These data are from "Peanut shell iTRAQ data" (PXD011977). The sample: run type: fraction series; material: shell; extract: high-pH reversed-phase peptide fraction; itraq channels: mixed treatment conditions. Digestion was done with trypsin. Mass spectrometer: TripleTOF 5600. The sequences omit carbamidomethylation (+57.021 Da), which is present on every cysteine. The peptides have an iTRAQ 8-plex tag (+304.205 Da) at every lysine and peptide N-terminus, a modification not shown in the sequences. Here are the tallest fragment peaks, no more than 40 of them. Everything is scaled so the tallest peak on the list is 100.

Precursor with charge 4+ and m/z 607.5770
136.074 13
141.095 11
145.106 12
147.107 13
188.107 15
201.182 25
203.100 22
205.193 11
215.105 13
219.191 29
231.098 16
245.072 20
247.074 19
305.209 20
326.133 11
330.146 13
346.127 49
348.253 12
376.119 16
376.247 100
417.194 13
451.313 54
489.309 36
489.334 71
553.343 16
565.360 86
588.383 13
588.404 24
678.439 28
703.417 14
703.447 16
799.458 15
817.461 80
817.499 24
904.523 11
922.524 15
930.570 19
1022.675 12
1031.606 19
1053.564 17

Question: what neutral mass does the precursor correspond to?
Subtract 1.00728 from the m/z and multiply the result by 4: 2426.279 Da.

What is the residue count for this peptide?
It contains 17 residues.

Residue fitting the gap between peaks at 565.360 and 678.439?
A residue mass of 113.084, that of leucine or isoleucine (L/I), matches the observed gap of 113.079.

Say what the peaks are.
y1 +K 451.313 | y2 +N 565.360 | y3 +L 678.439 | y5 +DE 922.524 | y6 +M 1053.564 | b1 +A 376.247 | b2 +L 489.334 | b3 +V 588.404 | b4 +D 703.417 | b6 +GG 817.461 | b7 +I 930.570 | b8 +T 1031.606 | b6-H2O 799.458 | a1 348.253 | int(TE) 231.098 | int(MD) 247.074 | int(MDE) 376.119

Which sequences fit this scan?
{"ALVDGGITEDVMDELNK": "99%"}

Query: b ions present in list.
b1, b2, b3, b4, b6, b7 and b8.

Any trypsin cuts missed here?
Zero.

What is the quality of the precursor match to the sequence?
That is an error of -1.4 ppm, since the calculated m/z is 607.5779.